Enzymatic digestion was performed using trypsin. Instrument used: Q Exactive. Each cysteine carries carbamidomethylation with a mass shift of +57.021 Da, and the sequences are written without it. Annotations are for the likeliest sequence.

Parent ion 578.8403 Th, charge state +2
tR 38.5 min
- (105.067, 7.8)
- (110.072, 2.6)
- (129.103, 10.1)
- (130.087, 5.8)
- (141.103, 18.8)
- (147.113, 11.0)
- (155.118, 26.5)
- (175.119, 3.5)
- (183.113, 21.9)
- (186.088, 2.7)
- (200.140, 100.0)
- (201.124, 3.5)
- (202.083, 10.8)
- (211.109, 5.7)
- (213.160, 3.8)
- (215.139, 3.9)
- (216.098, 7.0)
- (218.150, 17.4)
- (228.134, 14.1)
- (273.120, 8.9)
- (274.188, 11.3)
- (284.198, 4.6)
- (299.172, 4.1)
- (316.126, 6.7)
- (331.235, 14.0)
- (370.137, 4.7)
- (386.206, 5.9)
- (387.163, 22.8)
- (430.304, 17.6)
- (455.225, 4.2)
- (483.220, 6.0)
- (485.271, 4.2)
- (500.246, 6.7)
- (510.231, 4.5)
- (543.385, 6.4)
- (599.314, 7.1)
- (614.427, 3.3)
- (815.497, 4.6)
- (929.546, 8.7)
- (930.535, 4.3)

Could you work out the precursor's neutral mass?
Neutral mass = 2 × (m/z − 1.00728) = 1155.666 Da.

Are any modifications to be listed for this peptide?
No, none to report.

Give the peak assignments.
129.10 y1-18, 130.09 y1-17, 147.11 y1, 186.09 int NA, 200.14 a2, 201.12 y2-17, 202.08 int NS, 211.11 b2-17, 213.16 int IV, 218.15 y2, 228.13 b2, 273.12 int SNA, 284.20 int AIV, 299.17 int NAI, 316.13 int NSN, 331.24 y3, 386.21 int SNAI, 387.16 int NSNA, 430.30 y4, 543.39 y5, 614.43 y6, 815.50 y8, 929.55 y9

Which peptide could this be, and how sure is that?
* NINSNAIVLAK: near certain

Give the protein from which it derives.
Bifunctional purine biosynthesis protein PurH (purH, A0A0B7GX43, Treponema phagedenis), residues 410 to 420.

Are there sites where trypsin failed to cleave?
None present.

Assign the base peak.
m/z 200.140 is due to a2, that is, the first 2 residues (NI), charge 1+, minus CO.